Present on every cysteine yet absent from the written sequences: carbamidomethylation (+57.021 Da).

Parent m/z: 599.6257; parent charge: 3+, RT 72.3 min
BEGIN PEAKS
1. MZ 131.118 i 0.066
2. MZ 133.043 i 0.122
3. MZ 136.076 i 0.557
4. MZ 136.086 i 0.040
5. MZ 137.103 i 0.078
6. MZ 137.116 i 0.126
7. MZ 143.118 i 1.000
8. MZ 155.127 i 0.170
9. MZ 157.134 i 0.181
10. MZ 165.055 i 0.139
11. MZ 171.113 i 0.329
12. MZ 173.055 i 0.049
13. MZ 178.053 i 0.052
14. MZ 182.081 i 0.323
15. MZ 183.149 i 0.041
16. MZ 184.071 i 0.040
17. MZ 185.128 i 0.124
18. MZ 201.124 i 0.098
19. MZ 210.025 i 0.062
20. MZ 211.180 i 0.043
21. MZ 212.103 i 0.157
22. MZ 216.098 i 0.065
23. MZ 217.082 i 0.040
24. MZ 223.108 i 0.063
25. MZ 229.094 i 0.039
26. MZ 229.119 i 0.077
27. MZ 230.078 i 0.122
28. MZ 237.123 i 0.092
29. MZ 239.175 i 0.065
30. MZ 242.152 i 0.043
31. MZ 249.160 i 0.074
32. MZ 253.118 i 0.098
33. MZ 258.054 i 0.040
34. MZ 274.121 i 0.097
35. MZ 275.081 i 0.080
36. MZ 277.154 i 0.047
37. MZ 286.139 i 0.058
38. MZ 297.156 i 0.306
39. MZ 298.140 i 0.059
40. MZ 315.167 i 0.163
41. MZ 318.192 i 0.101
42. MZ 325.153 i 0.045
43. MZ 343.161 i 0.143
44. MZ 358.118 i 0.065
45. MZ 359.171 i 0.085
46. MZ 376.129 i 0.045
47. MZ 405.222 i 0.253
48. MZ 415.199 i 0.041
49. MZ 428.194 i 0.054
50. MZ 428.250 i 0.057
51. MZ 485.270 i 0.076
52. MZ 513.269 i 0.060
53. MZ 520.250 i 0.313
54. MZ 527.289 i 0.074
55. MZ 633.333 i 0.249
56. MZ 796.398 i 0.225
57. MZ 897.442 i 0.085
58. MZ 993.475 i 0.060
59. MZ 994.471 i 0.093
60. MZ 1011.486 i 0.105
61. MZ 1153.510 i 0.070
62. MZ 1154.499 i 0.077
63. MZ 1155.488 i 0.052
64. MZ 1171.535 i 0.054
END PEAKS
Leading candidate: AVGDGILCNTYIDSYK[Label:13C(6)15N(2)] (confident)
PTMs: a heavy SILAC label on K16
Formula: C72[13C]6H121N17[15N]2O27S
Monoisotopic mass: 1795.8542 Da
Bonds covered: 11 of 15
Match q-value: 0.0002
Precursor neutral mass: 1795.855 Da
Order not fixed by the main ion series: A1-V2, G3-D4, G5-I6, L7-C8
Assignments: C(cam) immonium = 133.043 | Y immonium = 136.076 | y1-H2O+ = 137.116 | a2+ = 143.118 | y1+ = 155.127 | b2+ = 171.113 | int(GD) = 173.055 | int(ID-CO) = 201.124 | int(NT) = 216.098 | int(ID) = 229.119 | int(GDG) = 230.078 | int(YI-CO) = 249.160 | int(LC) = 274.121 | int(CN) = 275.081 | int(YI) = 277.154 | int(DGI) = 286.139 | a4+ = 315.167 | y2+ = 318.192 | b4-H2O+ = 325.153 | b4+ = 343.161 | int(CNT-H2O) = 358.118 | int(CNT) = 376.129 | y3+ = 405.222 | a6+ = 485.270 | b6+ = 513.269 | y4+ = 520.250 | y5+ = 633.333 | y6+ = 796.398 | y7+ = 897.442 | y8-H2O+ = 993.475 | y8-NH3+ = 994.471 | y8+ = 1011.486 | y9-H2O+ = 1153.510 | y9-NH3+ = 1154.499

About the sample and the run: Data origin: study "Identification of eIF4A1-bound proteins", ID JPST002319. This one is from Homo sapiens. Experimental condition: strain: HEK293; material: cells; extract: streptavidin pulldown; silac mix: light naive cells vs heavy SBP-tagged eIF4A1-expressing cells. Digestion enzyme: trypsin. MS/MS acquired on Q Exactive.